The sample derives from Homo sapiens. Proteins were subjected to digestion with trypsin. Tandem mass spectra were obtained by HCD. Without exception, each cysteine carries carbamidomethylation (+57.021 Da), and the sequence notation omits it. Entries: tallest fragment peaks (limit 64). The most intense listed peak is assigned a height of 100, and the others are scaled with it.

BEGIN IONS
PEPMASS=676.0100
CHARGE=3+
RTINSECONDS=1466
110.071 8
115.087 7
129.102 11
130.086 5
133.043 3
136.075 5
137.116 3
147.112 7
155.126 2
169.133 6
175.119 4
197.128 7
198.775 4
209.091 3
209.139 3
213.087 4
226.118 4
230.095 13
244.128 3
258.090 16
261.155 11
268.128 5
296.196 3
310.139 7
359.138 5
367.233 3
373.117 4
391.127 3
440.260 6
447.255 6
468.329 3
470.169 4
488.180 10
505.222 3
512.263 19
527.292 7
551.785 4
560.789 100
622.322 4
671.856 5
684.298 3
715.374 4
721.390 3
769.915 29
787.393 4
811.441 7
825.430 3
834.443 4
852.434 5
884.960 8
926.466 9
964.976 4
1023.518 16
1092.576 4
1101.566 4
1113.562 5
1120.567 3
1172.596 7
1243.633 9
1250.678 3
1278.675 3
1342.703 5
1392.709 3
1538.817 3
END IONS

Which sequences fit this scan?
PCTEPVVAASARPAGDSVNK
Estimated probability: 0.90

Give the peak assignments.
769.915 y16++
258.090 b2
230.095 a2
261.155 y2
129.102 y1-H2O
488.180 b4
926.466 y9-NH3
1243.633 y13
884.960 y18++
147.112 y1
1172.596 y12
447.255 y4
359.138 b3
671.856 y14++
1342.703 y14
130.086 y1-NH3
964.976 y19++
1101.566 y11
834.443 y17++
622.322 y13++
787.393 y8
226.118 int(PAG)
470.169 b4-H2O
373.117 int(CTE-H2O)
296.196 int(PVV)
1538.817 y16
367.233 int(PVVA)
391.127 int(CTE)
684.298 b6
244.128 y2-NH3
133.043 immonium C(cam)
825.430 y17-H2O++
721.390 y15++

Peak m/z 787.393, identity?
The ion y8 accounts for m/z 787.393: the last 8 residues (PAGDSVNK), charge 1+.

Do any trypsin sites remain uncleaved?
Missed sites: 0.

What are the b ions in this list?
b2, b3, b4 and b6.